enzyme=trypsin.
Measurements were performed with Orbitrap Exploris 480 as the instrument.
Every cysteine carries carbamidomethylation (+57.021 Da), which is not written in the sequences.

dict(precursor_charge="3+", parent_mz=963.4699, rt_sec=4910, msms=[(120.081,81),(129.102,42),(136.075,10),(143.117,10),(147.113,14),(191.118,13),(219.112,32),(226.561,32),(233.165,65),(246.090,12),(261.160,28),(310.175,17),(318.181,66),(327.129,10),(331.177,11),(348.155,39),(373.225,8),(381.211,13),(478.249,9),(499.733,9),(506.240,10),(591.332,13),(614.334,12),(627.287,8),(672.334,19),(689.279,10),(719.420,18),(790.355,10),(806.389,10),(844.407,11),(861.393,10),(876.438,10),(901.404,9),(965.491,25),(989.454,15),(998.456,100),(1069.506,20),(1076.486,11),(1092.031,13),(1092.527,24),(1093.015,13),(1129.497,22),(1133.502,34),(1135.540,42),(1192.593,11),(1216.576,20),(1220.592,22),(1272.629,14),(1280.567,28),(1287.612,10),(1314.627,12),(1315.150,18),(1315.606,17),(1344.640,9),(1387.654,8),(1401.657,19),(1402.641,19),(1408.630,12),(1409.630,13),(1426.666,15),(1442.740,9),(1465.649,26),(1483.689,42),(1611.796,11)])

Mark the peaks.
m/z 120.081: imm(F)
m/z 129.102: y1-H2O
m/z 136.075: imm(Y)
m/z 147.113: y1
m/z 233.165: a2
m/z 246.090: int GMG
m/z 261.160: b2
m/z 310.175: y2
m/z 318.181: b3
m/z 327.129: int PGGD
m/z 381.211: y3
m/z 478.249: a5
m/z 499.733: y9^2
m/z 506.240: b5
m/z 672.334: y5
m/z 806.389: y15^2
m/z 901.404: y8
m/z 998.456: y9
m/z 1092.031: y22^2
m/z 1092.527: y22^2 isotope
m/z 1129.497: y10
m/z 1135.540: y23^2
m/z 1220.592: y25^2
m/z 1314.627: y27^2
m/z 1409.630: y13-NH3
m/z 1426.666: y13
m/z 1483.689: y14
m/z 1611.796: y15

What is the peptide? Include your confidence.
* FLGMGISGGSEGALKGPSLMPGGDYQAYK	almost certain, 99%
Likely interfering peptide: FAELGGAFGSGAAYTM[Oxidation]FGR [z=2] - b2 219.112, b3 348.155, y5 627.287, y6 790.355, y7 861.393, y9 989.454, y10 1076.486, y11 1133.502, y12 1280.567, y14 1408.630, y15 1465.649